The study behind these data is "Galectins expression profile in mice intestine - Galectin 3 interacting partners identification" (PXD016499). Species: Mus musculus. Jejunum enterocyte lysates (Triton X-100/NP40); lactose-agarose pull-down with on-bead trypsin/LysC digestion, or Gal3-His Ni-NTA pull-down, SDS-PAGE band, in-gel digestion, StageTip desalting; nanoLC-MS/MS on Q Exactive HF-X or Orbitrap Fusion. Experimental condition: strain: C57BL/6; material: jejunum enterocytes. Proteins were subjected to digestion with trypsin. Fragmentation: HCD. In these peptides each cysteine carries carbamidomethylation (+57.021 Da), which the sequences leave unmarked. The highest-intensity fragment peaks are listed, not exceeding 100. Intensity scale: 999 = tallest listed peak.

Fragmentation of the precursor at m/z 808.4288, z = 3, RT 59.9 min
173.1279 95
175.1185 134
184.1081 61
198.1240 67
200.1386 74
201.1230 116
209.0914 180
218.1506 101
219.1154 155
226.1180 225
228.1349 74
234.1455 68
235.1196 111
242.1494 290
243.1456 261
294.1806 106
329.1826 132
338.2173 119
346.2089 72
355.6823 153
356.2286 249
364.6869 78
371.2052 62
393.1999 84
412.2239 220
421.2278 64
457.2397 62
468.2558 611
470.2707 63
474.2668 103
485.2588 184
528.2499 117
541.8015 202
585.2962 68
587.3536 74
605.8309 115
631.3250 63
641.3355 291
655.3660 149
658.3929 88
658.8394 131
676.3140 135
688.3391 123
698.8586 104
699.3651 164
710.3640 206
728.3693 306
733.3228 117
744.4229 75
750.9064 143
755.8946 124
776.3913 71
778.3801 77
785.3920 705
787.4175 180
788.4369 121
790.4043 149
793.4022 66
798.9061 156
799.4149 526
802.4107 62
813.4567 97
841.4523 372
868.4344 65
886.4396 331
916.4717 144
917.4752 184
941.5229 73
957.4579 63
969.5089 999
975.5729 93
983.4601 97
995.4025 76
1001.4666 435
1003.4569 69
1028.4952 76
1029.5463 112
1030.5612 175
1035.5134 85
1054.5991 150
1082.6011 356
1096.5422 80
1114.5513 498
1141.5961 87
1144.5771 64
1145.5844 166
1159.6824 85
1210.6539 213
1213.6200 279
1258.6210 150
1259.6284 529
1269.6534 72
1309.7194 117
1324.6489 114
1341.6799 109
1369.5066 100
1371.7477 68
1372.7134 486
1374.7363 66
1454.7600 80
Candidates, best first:
#1 RGGQEISLQIQVLDTPGYPHSK - 99%
Mods: none; Intensity explained: 56%; Bonds covered: 16 of 21; Organism: Mus musculus; Observed mass: 2422.265 Da; Residues whose order the peaks leave open: R1-E5, S21-K22
Fragment annotation: 969.5089 (b9) | 785.3920 (y7) | 468.2558 (y4) | 1114.5513 (y10) | 1001.4666 (y9) | 841.4523 (b8) | 1082.6011 (b10) | 886.4396 (y8) | 728.3693 (b7) | 641.3355 (b6) | 242.1494 (int(LQ)) | 1213.6200 (y11) | 226.1180 (y4-NH3++) | 412.2239 (b8-H2O++) | 1210.6539 (b11) | 710.3640 (b7-H2O) | 541.8015 (b10++) | 485.2588 (b9++) | 355.6823 (b7-H2O++) | 1054.5991 (a10) | 655.3660 (b12++) | 329.1826 (int(SLQ)) | 688.3391 (y6) | 528.2499 (b5) | 1309.7194 (b12) | 201.1230 (int(IS)) | 605.8309 (b11++) | 1324.6489 (y12-NH3) | 235.1196 (int(PH)) | 1341.6799 (y12) | 983.4601 (y9-H2O) | 813.4567 (a8) | 173.1279 (int(IS-CO)) | 393.1999 (y7++) | 1096.5422 (y10-H2O) | 1454.7600 (y13) | 364.6869 (b7++) | 200.1386 (int(QV-CO)) | 228.1349 (int(QV)) | 234.1455 (y2) | 868.4344 (y8-H2O) | 421.2278 (b8++) | 631.3250 (y5) | 371.2052 (y3)